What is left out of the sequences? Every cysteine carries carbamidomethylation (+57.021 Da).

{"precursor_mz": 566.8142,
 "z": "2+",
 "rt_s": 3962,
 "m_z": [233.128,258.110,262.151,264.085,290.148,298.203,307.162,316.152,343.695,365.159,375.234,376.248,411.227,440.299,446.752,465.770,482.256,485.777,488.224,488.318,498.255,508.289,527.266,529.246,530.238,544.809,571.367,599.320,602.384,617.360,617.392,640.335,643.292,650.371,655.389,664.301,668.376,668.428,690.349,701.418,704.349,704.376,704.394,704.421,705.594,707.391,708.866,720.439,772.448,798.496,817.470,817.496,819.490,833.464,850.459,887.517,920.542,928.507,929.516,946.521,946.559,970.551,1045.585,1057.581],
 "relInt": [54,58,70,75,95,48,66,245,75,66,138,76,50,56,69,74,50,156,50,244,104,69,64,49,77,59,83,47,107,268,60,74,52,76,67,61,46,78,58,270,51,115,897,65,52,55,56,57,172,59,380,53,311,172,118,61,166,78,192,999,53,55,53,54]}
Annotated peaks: 262.151 = y2 +SR | 375.234 = y3 +L | 488.318 = y4 +L | 617.360 = y5 +E | 704.394 = y6 +S | 817.470 = y7 +I | 946.521 = y8 +E | 1045.585 = y9 +V | 316.152 = b3 +SVE | 343.695 = y6-H2O++ | 928.507 = y8-H2O | 411.227 = b4-H2O | 498.255 = b5-H2O
Proposed peptide: SVEISELLSR
Certainty: firm, 99%
Other possibilities: -
Modified residues: none; Calculated monoisotopic mass: 1131.6136 Da; Mass error: +0.3 ppm; Backbone bonds with an ion: 8 of 9; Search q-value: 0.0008; Organism: Flavobacterium johnsoniae; Measured neutral mass: 1131.614 Da; Peptide ends: one end was not made by the enzyme; Stretches of unproven order: S9-R10

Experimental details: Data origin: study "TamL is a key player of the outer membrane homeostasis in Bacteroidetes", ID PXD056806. The origin of the sample is Flavobacterium johnsoniae. Protease: trypsin. Recorded on timsTOF Pro.